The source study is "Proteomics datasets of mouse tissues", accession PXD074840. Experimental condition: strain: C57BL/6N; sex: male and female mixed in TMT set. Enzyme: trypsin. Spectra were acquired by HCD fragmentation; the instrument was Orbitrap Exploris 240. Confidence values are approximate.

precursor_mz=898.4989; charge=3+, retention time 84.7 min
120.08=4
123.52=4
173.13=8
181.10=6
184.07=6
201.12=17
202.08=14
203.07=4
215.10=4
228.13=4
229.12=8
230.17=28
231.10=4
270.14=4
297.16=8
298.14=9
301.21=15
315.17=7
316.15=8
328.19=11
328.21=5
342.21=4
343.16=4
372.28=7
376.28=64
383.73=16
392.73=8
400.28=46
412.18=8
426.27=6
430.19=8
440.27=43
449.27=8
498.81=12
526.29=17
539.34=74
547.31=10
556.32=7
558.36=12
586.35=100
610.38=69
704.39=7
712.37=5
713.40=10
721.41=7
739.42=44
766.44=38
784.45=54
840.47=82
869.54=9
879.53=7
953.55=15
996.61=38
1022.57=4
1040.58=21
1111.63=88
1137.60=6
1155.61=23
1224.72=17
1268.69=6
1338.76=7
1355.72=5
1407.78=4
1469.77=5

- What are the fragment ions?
  y1 +K[TMT6plex] at 376.28, y2 +Y at 539.34, y3 +A at 610.38, y4 +E at 739.42, y5 +T at 840.47, y6 +L at 953.55, y7 +S at 1040.58, y8 +D at 1155.61, y9 +L at 1268.69, y10 +S at 1355.72, y11 +N at 1469.77, b1 +[TMT6plex]-A at 301.21, b2 +V at 400.28, b3 +W at 586.35, b5 +PT at 784.45, b7 +LV at 996.61, b8 +D at 1111.63, b9 +I at 1224.72, b10 +N at 1338.76, y4-H2O at 721.41, y7-H2O at 1022.57, y8-H2O at 1137.60, b5-H2O at 766.44, b6-H2O at 879.53, b11-H2O at 1407.78, a2 at 372.28, a3 at 558.36, internal-SL-CO at 173.13, internal-NS-H2O at 184.07, internal-SL at 201.12, internal-NS at 202.08, internal-DS at 203.07, internal-VD at 215.10, internal-IN at 228.13, internal-DI at 229.12, internal-TE at 231.10, internal-INS-H2O at 297.16, internal-SLD-H2O at 298.14, internal-INS at 315.17, internal-SLD at 316.15, internal-LVD at 328.19, internal-DIN at 343.16, internal-DINS at 430.19, internal-PTLVD at 526.29, tag ion at 230.17

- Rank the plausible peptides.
  [TMT6plex]-AVWPTLVDINSLDSLTEAYK[TMT6plex]
Assignment confidence: 0.99
Competing matches: none

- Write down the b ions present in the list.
  b1, b2, b3, b5, b7, b8, b9 and b10.